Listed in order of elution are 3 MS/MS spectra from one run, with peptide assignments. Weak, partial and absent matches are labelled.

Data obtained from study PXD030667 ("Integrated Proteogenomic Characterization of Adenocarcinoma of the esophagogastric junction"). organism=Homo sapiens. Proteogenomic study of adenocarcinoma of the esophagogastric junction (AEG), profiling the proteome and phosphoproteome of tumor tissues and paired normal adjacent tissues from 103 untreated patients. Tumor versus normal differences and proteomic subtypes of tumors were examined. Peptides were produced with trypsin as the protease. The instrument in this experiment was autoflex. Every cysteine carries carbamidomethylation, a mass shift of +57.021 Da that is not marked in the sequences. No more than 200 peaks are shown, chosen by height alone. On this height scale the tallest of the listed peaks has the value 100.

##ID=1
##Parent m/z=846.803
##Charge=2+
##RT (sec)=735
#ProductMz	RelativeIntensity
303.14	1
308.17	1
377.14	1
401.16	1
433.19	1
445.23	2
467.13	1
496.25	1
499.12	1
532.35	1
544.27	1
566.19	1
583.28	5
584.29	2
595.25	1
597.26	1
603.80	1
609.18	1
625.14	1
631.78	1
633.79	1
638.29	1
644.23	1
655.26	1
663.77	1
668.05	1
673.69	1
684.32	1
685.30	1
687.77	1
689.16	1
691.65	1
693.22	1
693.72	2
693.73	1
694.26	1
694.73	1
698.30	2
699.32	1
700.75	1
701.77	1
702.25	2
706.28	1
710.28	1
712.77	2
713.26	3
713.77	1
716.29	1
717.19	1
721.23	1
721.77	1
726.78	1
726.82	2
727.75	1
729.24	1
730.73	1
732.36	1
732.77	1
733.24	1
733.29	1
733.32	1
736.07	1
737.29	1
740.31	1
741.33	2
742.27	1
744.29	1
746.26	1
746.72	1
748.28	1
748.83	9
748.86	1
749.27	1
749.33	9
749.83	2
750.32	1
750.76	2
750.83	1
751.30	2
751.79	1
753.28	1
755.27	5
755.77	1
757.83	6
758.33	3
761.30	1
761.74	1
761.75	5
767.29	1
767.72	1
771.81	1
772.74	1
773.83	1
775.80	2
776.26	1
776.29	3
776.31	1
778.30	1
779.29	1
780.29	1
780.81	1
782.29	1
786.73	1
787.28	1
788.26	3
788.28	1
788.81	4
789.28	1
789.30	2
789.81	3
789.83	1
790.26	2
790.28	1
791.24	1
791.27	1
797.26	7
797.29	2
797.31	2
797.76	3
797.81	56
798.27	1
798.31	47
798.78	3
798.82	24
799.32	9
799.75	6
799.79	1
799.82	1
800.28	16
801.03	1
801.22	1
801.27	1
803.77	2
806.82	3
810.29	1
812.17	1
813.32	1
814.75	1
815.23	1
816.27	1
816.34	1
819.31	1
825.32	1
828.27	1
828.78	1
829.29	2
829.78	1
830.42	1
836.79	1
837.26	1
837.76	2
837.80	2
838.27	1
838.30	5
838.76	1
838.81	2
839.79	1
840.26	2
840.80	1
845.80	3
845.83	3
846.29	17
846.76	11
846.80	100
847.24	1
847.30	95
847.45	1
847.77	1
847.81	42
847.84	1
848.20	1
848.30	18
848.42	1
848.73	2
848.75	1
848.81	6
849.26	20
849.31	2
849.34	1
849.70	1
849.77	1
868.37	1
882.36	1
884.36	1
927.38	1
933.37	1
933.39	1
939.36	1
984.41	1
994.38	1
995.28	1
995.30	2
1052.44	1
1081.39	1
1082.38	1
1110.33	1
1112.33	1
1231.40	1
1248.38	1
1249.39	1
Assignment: IGHHS[Phospho]TS[Phospho]DDSSAYR (confidence 0.80) or IGHHS[Phospho]T[Phospho]SDDSSAYR (confidence 0.15)
Same sequence; the site is what is uncertain.
Protein's organism: Homo sapiens
Matched peaks (top candidate): y4 496.25, y5 583.28, y6 698.30, y7 813.32, y9 1081.39, y10 1248.38, y11(2+) 693.22, y12(2+) 761.75, y13(2+) 790.26, b3 308.17, b4 445.23, b8 995.30, b9 1110.33, y8-H3PO4 882.36, y11-H3PO4(2+) 644.23, y12-H3PO4(2+) 712.77, b7-H3PO4 782.29, b13-H2O(2+) 750.76, prec-H3PO4(2+) 797.81, prec-H2O(2+) 837.80, prec-NH3(2+) 838.30, prec(2+) 846.80, y5 M+1 584.29, prec-H3PO4(2+) M+1 798.31, prec-H3PO4(2+) M+2 798.82, prec-H3PO4(2+) M+3 799.32, prec(2+) M+1 847.30, prec(2+) M+2 847.81, prec(2+) M+3 848.30

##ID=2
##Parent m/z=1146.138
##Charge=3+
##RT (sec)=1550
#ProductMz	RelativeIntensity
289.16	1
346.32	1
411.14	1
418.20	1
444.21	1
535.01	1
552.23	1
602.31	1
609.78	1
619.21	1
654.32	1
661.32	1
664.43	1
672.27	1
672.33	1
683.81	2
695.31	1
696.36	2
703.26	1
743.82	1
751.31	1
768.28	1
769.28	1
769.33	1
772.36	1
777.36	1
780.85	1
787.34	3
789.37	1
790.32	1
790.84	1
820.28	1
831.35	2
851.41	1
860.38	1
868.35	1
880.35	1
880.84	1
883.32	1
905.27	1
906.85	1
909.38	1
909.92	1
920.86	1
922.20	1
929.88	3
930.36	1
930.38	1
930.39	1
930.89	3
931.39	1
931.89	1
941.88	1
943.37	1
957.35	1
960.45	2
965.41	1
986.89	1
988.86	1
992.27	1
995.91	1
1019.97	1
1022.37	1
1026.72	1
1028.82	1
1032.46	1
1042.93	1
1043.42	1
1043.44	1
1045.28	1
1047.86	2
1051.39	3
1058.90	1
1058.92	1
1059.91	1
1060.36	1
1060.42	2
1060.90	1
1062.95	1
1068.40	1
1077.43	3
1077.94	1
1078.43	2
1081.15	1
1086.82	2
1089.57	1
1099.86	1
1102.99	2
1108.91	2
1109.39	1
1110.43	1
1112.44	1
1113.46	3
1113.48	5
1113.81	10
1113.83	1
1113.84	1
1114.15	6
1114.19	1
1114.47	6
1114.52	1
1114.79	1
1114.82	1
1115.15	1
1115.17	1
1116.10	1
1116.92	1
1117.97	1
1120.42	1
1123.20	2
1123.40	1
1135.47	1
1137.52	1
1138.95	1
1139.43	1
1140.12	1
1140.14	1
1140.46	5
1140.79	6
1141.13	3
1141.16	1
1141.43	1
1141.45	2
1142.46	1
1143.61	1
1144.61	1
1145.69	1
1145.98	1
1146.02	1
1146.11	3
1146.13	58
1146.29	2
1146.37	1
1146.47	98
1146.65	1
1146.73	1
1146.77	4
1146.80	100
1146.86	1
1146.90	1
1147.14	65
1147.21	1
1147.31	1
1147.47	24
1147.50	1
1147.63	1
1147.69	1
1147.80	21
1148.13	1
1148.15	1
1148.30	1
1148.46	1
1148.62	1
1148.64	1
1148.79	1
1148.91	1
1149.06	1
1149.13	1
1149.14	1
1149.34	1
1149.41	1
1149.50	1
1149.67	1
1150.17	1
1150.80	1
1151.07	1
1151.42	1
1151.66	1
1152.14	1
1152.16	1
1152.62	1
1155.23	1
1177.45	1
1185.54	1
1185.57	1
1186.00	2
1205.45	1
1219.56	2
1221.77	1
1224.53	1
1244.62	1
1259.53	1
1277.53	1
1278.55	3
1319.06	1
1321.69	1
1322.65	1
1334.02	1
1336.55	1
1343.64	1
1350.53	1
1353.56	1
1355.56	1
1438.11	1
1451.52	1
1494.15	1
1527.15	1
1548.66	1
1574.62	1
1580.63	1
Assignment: RSS[Phospho]EEVDGQHPAQEEVPES[Phospho]PQTSGPEAENR (confidence 0.45) or RS[Phospho]SEEVDGQHPAQEEVPES[Phospho]PQTSGPEAENR (confidence 0.45)
Same sequence; the site is what is uncertain.
Protein's organism: Homo sapiens
Matched peaks (top candidate): y2 289.16, y3 418.20, y7 772.36, y9 960.45, y11 1185.54, y23(2+) 1277.53, b3 411.14, b6 768.28, b7 883.32, b9 1068.40, b10 1205.45, b13(2+) 751.31, b15(2+) 880.35, b16(2+) 929.88, b18(2+) 1042.93, b28(2+) 1574.62, y19-H2O(2+) 1058.92, b12-H2O 1355.56, b15-H3PO4(2+) 831.35, b19-H3PO4(2+) 1077.43, a10 1177.45, prec-H3PO4(3+) 1113.48, prec-H2O(3+) 1140.14, prec-NH3(3+) 1140.46, prec(3+) 1146.13, internal PES[Phospho]PQ 619.21, b15(2+) M+1 880.84, b16(2+) M+1 930.38, b18(2+) M+1 1043.44, b19-H3PO4(2+) M+1 1077.94, b19-H3PO4(2+) M+2 1078.43, prec-H3PO4(3+) M+1 1113.83, prec-NH3(3+) M+1 1140.79, prec-NH3(3+) M+2 1141.13, prec(3+) M+1 1146.47

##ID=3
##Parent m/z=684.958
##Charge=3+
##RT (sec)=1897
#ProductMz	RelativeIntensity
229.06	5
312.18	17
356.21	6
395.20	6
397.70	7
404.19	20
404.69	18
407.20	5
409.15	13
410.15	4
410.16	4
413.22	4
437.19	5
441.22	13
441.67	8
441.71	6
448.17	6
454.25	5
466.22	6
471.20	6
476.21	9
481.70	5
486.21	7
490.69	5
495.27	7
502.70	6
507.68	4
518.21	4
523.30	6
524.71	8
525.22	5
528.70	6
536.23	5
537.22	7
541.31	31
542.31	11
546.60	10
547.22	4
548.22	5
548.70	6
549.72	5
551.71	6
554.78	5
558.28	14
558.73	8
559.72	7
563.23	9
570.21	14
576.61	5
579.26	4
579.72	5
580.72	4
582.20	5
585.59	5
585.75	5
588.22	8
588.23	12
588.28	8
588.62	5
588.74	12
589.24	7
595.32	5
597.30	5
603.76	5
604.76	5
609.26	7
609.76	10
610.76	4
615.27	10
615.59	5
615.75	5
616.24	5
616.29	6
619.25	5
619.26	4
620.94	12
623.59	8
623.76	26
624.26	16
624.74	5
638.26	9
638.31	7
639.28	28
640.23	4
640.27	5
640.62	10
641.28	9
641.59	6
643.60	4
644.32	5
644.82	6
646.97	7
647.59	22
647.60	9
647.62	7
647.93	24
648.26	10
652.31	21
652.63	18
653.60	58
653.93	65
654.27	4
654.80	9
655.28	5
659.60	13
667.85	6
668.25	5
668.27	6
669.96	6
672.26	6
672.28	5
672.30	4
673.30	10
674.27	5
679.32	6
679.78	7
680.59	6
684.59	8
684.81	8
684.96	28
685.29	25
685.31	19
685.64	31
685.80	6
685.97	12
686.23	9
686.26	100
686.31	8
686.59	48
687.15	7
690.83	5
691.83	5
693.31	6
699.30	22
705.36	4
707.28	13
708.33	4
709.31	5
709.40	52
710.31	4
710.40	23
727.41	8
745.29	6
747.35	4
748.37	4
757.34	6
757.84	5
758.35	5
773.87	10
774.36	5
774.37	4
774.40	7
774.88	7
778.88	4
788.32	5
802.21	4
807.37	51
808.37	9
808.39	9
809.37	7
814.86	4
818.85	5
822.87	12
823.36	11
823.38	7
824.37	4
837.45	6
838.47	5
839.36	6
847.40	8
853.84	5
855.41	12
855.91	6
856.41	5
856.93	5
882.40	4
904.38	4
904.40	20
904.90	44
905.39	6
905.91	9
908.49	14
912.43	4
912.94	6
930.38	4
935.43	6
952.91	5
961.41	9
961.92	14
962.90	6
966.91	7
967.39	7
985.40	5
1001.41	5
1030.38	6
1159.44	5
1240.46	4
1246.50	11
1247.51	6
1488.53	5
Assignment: MNYMQNHQAGAPAPSLS[Phospho]R (confidence 0.55) or MNYMQNHQAGAPAPS[Phospho]LSR (confidence 0.40)
Same sequence; the site is what is uncertain.
Protein's organism: Homo sapiens
Matched peaks (top candidate): y5 639.28, y7 807.37, y7(2+) 404.19, y9 935.43, y13(2+) 693.31, y14(2+) 757.34, y15(2+) 822.87, y16(2+) 904.40, y17(2+) 961.41, y17(3+) 641.28, b3 409.15, b5 668.25, b9(2+) 559.72, b10(2+) 588.23, b11 1246.50, b11(2+) 623.76, b12(2+) 672.28, y3-H2O 437.19, y5-H3PO4 541.31, y7-H3PO4 709.40, y9-H3PO4 837.45, y10-H3PO4 908.49, y13-H3PO4(2+) 644.32, y15-H3PO4(2+) 773.87, y16-H3PO4(2+) 855.41, y17-H3PO4(2+) 912.43, y17-NH3(2+) 952.91, b2-NH3 229.06, b8-NH3 1030.38, b10-NH3(2+) 579.72, b13-NH3(2+) 699.30, prec-H3PO4(3+) 652.31, prec(3+) 684.96, y7(2+) M+1 404.69, b3 M+1 410.16, b10(2+) M+1 588.74, b11(2+) M+1 624.26, y13-H3PO4(2+) M+1 644.82, prec(3+) M+1 685.29, y7-H3PO4 M+1 710.40, y14(2+) M+1 757.84, y14(2+) M+2 758.35, y15-H3PO4(2+) M+1 774.37, y15-H3PO4(2+) M+2 774.88, y7 M+1 808.37, y7 M+2 809.37, y16-H3PO4(2+) M+1 855.91, y16-H3PO4(2+) M+2 856.41, y17(2+) M+1 961.92, b11 M+1 1247.51